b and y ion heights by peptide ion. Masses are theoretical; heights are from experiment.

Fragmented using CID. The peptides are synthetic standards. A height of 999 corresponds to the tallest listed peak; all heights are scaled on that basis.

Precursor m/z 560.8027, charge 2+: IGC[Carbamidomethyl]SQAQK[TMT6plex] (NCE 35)
(331.143 210) (b3),
(352.219 30) (y4^2+),
(376.276 879) (y1),
(395.735 70) (y5^2+),
(418.175 50) (b4),
(475.750 360) (y6^2+),
(504.334 999) (y2),
(546.234 629) (b5),
(575.371 859) (y3),
(617.271 180) (b6),
(703.430 230) (y4),
(745.330 220) (b7),
(790.462 360) (y5),
(950.493 20) (y6),
(1007.514 10) (y7)

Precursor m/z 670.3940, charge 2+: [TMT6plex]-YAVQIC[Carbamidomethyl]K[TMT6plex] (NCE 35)
(376.276 310) (y1),
(393.234 629) (b1),
(464.271 909) (b2),
(536.306 989) (y2),
(563.339 939) (b3),
(649.390 699) (y3),
(691.398 789) (b4),
(777.449 999) (y4),
(804.482 509) (b5),
(876.517 769) (y5),
(947.555 959) (y6),
(964.512 190) (b6)

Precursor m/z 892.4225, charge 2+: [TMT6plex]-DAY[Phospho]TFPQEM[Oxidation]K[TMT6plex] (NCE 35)
(345.197 460) (b1),
(376.276 220) (y1),
(416.234 140) (b2),
(523.311 190) (y2),
(652.354 100) (y3),
(659.264 260) (b3),
(760.312 280) (b4),
(780.412 60) (y4),
(877.465 999) (y5),
(907.380 699) (b5),
(1004.433 30) (b6),
(1024.533 250) (y6),
(1125.581 170) (y7),
(1132.491 220) (b7),
(1261.534 370) (b8),
(1368.611 70) (y8),
(1408.569 110) (b9),
(1439.648 290) (y9)

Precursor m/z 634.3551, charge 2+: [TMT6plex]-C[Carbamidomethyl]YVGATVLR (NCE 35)
(288.203 30) (y2),
(358.227 10) (y7^2+),
(387.271 60) (y3),
(390.201 519) (b1),
(488.319 70) (y4),
(553.264 400) (b2),
(559.356 80) (y5),
(616.378 719) (y6),
(652.333 559) (b3),
(709.354 240) (b4),
(715.446 410) (y7),
(780.391 350) (b5),
(878.509 999) (y8),
(881.439 639) (b6),
(980.507 679) (b7),
(1093.591 679) (b8)

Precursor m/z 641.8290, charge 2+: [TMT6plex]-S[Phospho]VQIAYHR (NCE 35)
(273.643 30) (y4^2+),
(312.178 260) (y2),
(330.185 10) (y5^2+),
(394.214 10) (y6^2+),
(397.169 270) (b1),
(443.748 30) (y7^2+),
(475.241 460) (y3),
(496.237 60) (b2),
(546.278 789) (y4),
(554.773 160) (b7^2+),
(624.296 999) (b3),
(659.362 440) (y5),
(737.380 440) (b4),
(787.421 370) (y6),
(808.417 340) (b5),
(886.489 669) (y7),
(971.480 240) (b6),
(1108.539 320) (b7)

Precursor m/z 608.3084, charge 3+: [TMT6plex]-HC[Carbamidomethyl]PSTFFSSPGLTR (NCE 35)
(175.119 10) (y1),
(223.640 20) (y4^2+),
(264.134 30) (b2^2+),
(272.166 80) (y5^2+),
(276.167 60) (y2),
(312.660 40) (b3^2+),
(315.682 30) (y6^2+),
(356.176 80) (b4^2+),
(359.198 10) (y7^2+),
(367.229 120) (b1),
(389.251 130) (y3),
(406.700 200) (b5^2+),
(432.732 30) (y8^2+),
(446.272 80) (y4),
(480.234 579) (b6^2+),
(506.267 80) (y9^2+),
(527.260 250) (b2),
(543.325 839) (y5),
(553.768 729) (b7^2+),
(556.790 70) (y10^2+),
(597.284 350) (b8^2+),
(600.306 20) (y11^2+),
(624.313 150) (b3),
(630.357 440) (y6),
(640.800 200) (b9^2+),
(648.833 130) (y12^2+),
(689.327 20) (b10^2+),
(711.345 90) (b4),
(717.389 999) (y7),
(728.848 80) (y13^2+),
(774.379 80) (b12^2+),
(812.392 150) (b5),
(824.903 50) (b13^2+),
(864.457 599) (y8),
(959.461 130) (b6),
(1011.526 160) (y9),
(1106.529 30) (b7),
(1112.573 50) (y10),
(1280.593 10) (b9)

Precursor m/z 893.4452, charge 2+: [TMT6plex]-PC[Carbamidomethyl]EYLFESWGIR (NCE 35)
(288.203 10) (y2),
(327.223 10) (b1),
(345.224 30) (y3),
(447.727 20) (y7^2+),
(487.254 150) (b2),
(504.269 30) (y8^2+),
(531.304 80) (y4),
(616.296 559) (b3),
(618.336 989) (y5),
(730.337 40) (y11^2+),
(747.378 180) (y6),
(779.360 819) (b4),
(1007.531 330) (y8),
(1039.512 460) (b6),
(1168.555 999) (b7),
(1170.594 639) (y9),
(1255.587 310) (b8),
(1299.637 150) (y10),
(1441.666 60) (b9),
(1459.667 120) (y11),
(1498.687 190) (b10),
(1611.771 240) (b11)

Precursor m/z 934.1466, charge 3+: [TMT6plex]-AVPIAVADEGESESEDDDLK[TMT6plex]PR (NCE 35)
(272.172 30) (y2),
(301.207 150) (b1),
(315.218 20) (y3^2+),
(371.760 559) (y4^2+),
(400.276 350) (b2),
(429.274 330) (y5^2+),
(486.787 270) (y6^2+),
(497.328 20) (b3),
(544.301 70) (y7^2+),
(608.822 20) (y8^2+),
(610.413 140) (b4),
(629.430 70) (y3),
(652.338 200) (y9^2+),
(681.450 260) (b5),
(716.859 30) (y10^2+),
(742.514 200) (y4),
(760.375 280) (y11^2+),
(780.518 230) (b6),
(824.897 20) (y12^2+),
(851.555 100) (b7),
(853.408 280) (y13^2+),
(857.541 120) (y5),
(917.929 340) (y14^2+),
(966.582 300) (b8),
(972.568 110) (y6),
(975.442 50) (y15^2+),
(1010.961 90) (y16^2+),
(1060.495 80) (y17^2+),
(1087.594 80) (y7),
(1095.625 180) (b9),
(1152.646 50) (b10),
(1201.082 999) (y20^2+),
(1216.637 60) (y8),
(1250.616 130) (y21^2+),
(1265.134 260) (b20^2+),
(1281.689 90) (b11),
(1303.669 130) (y9),
(1313.660 60) (b21^2+),
(1368.721 10) (b12),
(1432.712 40) (y10),
(1497.763 40) (b13),
(1519.744 70) (y11),
(1648.786 10) (y12),
(1705.808 30) (y13),
(1713.838 20) (b15),
(1828.865 70) (b16),
(1834.850 20) (y14),
(1943.892 60) (b17),
(1949.877 10) (y15)

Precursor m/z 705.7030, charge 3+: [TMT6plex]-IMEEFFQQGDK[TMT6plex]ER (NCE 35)
(304.162 40) (y2),
(331.213 799) (y3^2+),
(343.254 340) (b1),
(388.727 40) (y4^2+),
(417.238 80) (y5^2+),
(474.295 170) (b2),
(481.267 90) (y6^2+),
(545.296 60) (y7^2+),
(603.337 370) (b3),
(618.830 140) (y8^2+),
(661.419 360) (y3),
(692.365 430) (y9^2+),
(732.380 639) (b4),
(756.886 310) (y10^2+),
(776.446 90) (y4),
(821.407 190) (y11^2+),
(833.468 200) (y5),
(879.448 649) (b5),
(886.927 629) (y12^2+),
(961.526 130) (y6),
(970.995 999) (b12^2+),
(1026.517 280) (b6),
(1089.585 50) (y7),
(1154.575 130) (b7),
(1236.653 70) (y8),
(1282.634 60) (b8),
(1339.655 30) (b9),
(1383.722 20) (y9),
(1454.682 310) (b10)

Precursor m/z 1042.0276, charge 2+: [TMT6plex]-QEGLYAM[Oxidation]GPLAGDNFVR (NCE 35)
(358.229 125) (b1),
(487.271 375) (b2),
(535.299 999) (y4),
(544.293 250) (b3),
(657.377 500) (b4),
(707.347 250) (y6),
(778.384 125) (y7),
(820.440 624) (b5),
(891.468 624) (y8),
(988.521 250) (y9),
(1045.542 375) (y10),
(1192.587 125) (b9),
(1263.615 250) (y12),
(1376.708 125) (b11),
(1426.678 125) (y13),
(1548.757 500) (b13),
(1596.784 250) (y15)

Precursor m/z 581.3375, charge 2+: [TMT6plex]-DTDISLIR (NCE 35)
(175.119 70) (y1),
(288.203 10) (y2),
(345.197 110) (b1),
(401.287 10) (y3),
(446.245 20) (b2),
(488.319 30) (y4),
(561.272 999) (b3),
(601.403 989) (y5),
(674.356 60) (b4),
(716.430 40) (y6),
(761.388 130) (b5),
(817.478 150) (y7),
(874.472 330) (b6),
(987.556 220) (b7)

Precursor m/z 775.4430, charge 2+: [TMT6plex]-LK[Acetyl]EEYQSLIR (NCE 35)
(288.203 40) (y2),
(343.254 380) (b1),
(401.287 40) (y3),
(454.745 10) (y7^2+),
(467.758 100) (b5^2+),
(488.319 140) (y4),
(513.360 639) (b2),
(531.787 70) (b6^2+),
(575.303 390) (b7^2+),
(604.320 10) (y9^2+),
(616.378 140) (y5),
(642.402 999) (b3),
(771.445 10) (b4),
(779.441 140) (y6),
(908.484 679) (y7),
(934.508 430) (b5),
(1037.526 609) (y8),
(1062.567 390) (b6),
(1149.599 250) (b7),
(1207.632 729) (y9),
(1262.683 260) (b8),
(1375.767 430) (b9)

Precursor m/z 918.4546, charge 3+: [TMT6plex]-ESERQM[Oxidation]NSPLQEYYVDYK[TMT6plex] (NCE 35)
(376.276 133) (y1),
(539.339 866) (y2),
(540.284 200) (y6^2+),
(604.282 67) (b8^2+),
(654.366 266) (y3),
(709.351 67) (b10^2+),
(753.434 266) (y4),
(773.903 200) (y10^2+),
(837.901 266) (b12^2+),
(859.447 133) (b5),
(874.441 67) (y12^2+),
(1000.965 200) (b14^2+),
(1050.499 133) (b15^2+),
(1079.561 266) (y6),
(1090.038 133) (y15^2+),
(1108.012 999) (b16^2+),
(1189.544 133) (b17^2+),
(1198.076 67) (y17^2+),
(1208.604 200) (y7),
(1336.662 67) (y8),
(1546.799 67) (y10)

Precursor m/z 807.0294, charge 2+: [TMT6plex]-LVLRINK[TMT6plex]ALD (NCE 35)
(343.254 60) (b1),
(442.323 50) (b2),
(555.407 40) (b3),
(635.906 20) (y9^2+),
(648.450 180) (b7^2+),
(675.424 130) (y4),
(683.969 559) (b8^2+),
(711.508 60) (b4),
(740.511 999) (b9^2+),
(789.467 90) (y5),
(824.592 10) (b5),
(902.551 60) (y6),
(938.635 40) (b6),
(1058.652 20) (y7),
(1171.736 20) (y8),
(1270.804 30) (y9),
(1366.930 20) (b8)